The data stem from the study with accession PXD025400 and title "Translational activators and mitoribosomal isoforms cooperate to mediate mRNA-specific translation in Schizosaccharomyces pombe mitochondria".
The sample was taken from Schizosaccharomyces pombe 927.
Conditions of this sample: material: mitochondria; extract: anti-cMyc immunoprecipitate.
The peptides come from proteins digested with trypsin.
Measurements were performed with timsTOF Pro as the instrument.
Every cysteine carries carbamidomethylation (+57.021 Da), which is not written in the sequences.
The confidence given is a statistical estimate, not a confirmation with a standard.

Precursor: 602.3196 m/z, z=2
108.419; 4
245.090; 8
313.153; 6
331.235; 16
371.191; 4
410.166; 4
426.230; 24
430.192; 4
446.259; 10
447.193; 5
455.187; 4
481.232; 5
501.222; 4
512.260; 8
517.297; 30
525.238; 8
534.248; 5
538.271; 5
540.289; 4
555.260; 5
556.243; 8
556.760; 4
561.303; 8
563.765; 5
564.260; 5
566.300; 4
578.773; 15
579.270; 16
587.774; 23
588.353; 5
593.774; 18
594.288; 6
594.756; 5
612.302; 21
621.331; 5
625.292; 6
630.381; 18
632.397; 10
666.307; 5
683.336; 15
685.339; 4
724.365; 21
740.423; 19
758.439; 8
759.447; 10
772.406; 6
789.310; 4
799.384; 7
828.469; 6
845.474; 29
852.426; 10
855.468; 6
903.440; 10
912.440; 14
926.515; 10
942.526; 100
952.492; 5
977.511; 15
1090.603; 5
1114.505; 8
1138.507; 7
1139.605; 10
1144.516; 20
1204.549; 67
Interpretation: FNPSQIADAIK (very strong)
Mods: none
Monoisotopic mass: 1202.6295 Da
Precursor error: -4.1 ppm
Matched intensity: 38%
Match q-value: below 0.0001
Species: Schizosaccharomyces pombe
Annotation: 245.090 (b2-NH3+), 313.153 (internal-PSQ), 331.235 (y3+), 371.191 (internal-IADA), 426.230 (internal-PSQI), 446.259 (y4+), 517.297 (y5+), 612.302 (internal-PSQIAD), 630.381 (y6+), 740.423 (y7-H2O+), 758.439 (y7+), 845.474 (y8+), 942.526 (y9+)